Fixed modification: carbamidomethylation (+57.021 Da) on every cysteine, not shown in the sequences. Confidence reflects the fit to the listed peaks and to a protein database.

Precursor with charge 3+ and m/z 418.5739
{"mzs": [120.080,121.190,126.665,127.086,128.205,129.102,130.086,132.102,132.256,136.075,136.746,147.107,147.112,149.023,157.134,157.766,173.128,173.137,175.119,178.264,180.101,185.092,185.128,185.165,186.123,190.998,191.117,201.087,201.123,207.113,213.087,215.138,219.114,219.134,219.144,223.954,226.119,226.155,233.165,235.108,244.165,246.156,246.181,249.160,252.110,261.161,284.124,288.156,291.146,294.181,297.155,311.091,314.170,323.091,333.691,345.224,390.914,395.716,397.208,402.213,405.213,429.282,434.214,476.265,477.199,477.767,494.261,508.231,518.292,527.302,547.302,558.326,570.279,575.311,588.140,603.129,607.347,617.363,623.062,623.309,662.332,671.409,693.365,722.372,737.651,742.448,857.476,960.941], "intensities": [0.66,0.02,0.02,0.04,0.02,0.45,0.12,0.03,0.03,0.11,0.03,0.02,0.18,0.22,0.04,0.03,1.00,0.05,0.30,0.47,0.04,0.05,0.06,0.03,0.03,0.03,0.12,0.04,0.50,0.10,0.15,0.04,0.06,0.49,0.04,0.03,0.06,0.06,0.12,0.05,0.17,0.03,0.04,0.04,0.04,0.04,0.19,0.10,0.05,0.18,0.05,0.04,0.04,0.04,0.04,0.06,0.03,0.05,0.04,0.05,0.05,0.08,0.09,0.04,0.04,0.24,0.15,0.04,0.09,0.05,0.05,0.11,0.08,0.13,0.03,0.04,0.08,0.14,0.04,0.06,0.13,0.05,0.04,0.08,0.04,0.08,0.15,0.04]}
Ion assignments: 147.112 -> y1 | 244.165 -> y2 | 429.282 -> y4 | 558.326 -> y5 | 671.409 -> y6 | 742.448 -> y7 | 857.476 -> y8 | 477.767 -> y9²⁺ | 527.302 -> y10²⁺ | 201.123 -> b2 | 129.102 -> y1-H2O | 130.086 -> y1-NH3 | 226.155 -> y2-H2O | 518.292 -> y10-H2O²⁺ | 494.261 -> b5-H2O | 173.128 -> a2 | 284.124 -> int PDA | 314.170 -> int ALE | 397.208 -> int PDAL
Interpretation: SLVPDALEGKPK (confidence 99%)
PTMs: none; Matched intensity: 39%; Backbone bonds with an ion: 9 of 11; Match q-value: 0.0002; Stretches of unproven order: S1-L2, G9-K10

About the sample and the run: Sample details: organism: Papio (baboon). For digestion, trypsin was used. Acquisition details: instrument Orbitrap Fusion Lumos, fragmentation HCD.